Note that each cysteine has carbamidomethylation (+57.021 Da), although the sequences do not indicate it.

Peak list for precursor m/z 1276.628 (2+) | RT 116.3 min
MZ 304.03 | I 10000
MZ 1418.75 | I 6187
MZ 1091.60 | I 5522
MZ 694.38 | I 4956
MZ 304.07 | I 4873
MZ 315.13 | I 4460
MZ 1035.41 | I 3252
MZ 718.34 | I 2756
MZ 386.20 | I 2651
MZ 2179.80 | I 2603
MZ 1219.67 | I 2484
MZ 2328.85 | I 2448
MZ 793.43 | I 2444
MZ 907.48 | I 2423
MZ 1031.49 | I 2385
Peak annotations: [(694.38, "y6"), (793.43, "y7"), (907.48, "y8"), (1091.60, "y10"), (1219.67, "y11"), (1418.75, "y13"), (315.13, "b4"), (1035.41, "b10")]
Best hit: AGGEVFTDEEVAQQALNVFSALEK, strong, 90%
Modifications: none; Chemical formula: C112H174N28O40; Theoretical neutral mass: 2551.2442 Da; Cleavages seen: 8 of 23; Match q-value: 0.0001; Taxon: Toxoplasma gondii; Observed mass: 2551.241 Da

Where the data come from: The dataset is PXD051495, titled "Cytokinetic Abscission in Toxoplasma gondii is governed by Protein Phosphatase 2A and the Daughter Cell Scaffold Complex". The sample analysed here came from Toxoplasma gondii. Proteins were proteolysed with trypsin. Acquisition instrument: Q Exactive HF.